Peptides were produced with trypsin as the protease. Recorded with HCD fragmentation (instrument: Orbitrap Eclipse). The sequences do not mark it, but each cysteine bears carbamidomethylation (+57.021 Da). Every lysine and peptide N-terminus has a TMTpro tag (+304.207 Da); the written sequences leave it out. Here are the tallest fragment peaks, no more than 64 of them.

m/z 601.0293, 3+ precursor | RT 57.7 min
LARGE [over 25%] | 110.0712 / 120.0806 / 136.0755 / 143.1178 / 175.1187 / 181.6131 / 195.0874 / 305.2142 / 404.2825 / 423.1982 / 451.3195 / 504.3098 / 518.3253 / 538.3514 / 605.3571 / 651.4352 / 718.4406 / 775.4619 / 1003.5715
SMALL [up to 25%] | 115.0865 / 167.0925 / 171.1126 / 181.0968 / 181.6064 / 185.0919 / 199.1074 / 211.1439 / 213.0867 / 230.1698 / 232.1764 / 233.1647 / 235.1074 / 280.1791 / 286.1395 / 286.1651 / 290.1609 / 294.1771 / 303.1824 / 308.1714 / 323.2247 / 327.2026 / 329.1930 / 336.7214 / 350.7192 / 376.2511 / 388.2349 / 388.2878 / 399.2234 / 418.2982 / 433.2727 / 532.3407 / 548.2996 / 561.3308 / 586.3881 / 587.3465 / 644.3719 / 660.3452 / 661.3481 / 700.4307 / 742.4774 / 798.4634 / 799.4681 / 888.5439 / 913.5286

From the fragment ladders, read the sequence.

The precursor at m/z 601.0293, charge 3+, has a neutral mass of 1800.066 Da.

Take water plus a proton (19.018) as the start and read the y series from the C-terminus:
y1 451.3195: +432.3017 = K(+304.21)
y2 538.3514: +87.0319 = S
y3 651.4352: +113.0838 = L/I
y5 913.5286: +262.0934 = a gap consistent with D + F, or M + M
Taking the last y ion from MH+ leaves 887.54 = an unread stretch

Here is the b series, read from the N-terminus and starting from a proton (1.007):
b1 433.2727: +432.2654 = Q with the terminal +304.21
b2 504.3098: +71.0371 = A
b3 605.3571: +101.0473 = T
b4 718.4406: +113.0835 = L/I
b5 775.4619: +57.0213 = G
b6 888.5439: +113.0820 = L/I
b7 1003.5715: +115.0276 = D

b 1003.5715 plus y 651.4352 differs from the neutral mass plus two protons by 147.07 = F

QATIGIDFLSK, calculated mass 1800.064 Da, is the peptide that was matched. Caveat: nothing in these steps tells L from I.

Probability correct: 99%
Assigned peaks: 451.3195: y1 +K; 538.3514: y2 +S; 651.4352: y3 +L; 913.5286: y5 +DF; 433.2727: b1 +Q; 504.3098: b2 +A; 605.3571: b3 +T; 718.4406: b4 +I; 775.4619: b5 +G; 888.5439: b6 +I; 1003.5715: b7 +D; 587.3465: b3-18; 700.4307: b4-18; 286.1395: internal GID; 399.2234: internal IGID; 120.0806: imm F; 305.2142: tag ion